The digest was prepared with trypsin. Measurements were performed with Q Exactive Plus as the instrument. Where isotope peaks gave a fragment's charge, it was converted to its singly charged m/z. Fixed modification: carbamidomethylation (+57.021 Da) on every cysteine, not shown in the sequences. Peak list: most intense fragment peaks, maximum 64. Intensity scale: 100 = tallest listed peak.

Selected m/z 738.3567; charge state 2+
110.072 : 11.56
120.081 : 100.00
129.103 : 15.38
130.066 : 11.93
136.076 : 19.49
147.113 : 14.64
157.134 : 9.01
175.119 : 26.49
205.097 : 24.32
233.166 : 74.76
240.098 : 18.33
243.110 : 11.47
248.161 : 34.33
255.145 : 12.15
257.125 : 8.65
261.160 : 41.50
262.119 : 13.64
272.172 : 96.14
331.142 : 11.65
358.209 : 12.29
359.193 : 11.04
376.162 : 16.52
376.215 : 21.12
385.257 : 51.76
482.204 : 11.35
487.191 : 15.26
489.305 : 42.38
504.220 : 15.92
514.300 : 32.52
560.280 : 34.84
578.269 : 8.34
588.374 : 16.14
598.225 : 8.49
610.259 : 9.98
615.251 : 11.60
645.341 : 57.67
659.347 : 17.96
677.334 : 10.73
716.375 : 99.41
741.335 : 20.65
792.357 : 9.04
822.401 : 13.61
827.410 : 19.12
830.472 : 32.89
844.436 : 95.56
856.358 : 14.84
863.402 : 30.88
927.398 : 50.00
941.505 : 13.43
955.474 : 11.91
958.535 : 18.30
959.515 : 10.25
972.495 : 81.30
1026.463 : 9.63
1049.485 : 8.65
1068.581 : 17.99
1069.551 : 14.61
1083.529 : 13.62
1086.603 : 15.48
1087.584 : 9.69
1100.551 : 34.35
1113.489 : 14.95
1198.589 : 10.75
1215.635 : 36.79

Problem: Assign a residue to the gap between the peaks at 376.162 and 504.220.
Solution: The interval measures 128.058 and matches glutamine (Q), residue mass 128.059.

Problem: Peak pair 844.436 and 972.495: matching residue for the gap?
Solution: It works out to 128.059, which fits glutamine (Q) (residue mass 128.059).

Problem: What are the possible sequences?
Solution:
  FGGNQQQAMELPR 99%

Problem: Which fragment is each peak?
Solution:
120.081,imm. F
175.119,y1
205.097,b2
243.110,int NQ
255.145,y2-NH3
257.125,int QQ
262.119,b3
272.172,y2
331.142,int QAM
376.162,b4
385.257,y3
487.191,b5-NH3
504.220,b5
514.300,y4
615.251,b6-NH3
645.341,y5
716.375,y6
827.410,y7-NH3
844.436,y7
955.474,y8-NH3
972.495,y8
1083.529,y9-NH3
1100.551,y9

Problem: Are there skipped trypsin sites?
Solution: Count: 0.

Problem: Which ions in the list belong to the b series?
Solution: b2, b3, b4 and b5.

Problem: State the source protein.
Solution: Trigger factor (tig, A0AB37VSJ5), residues 322 to 334.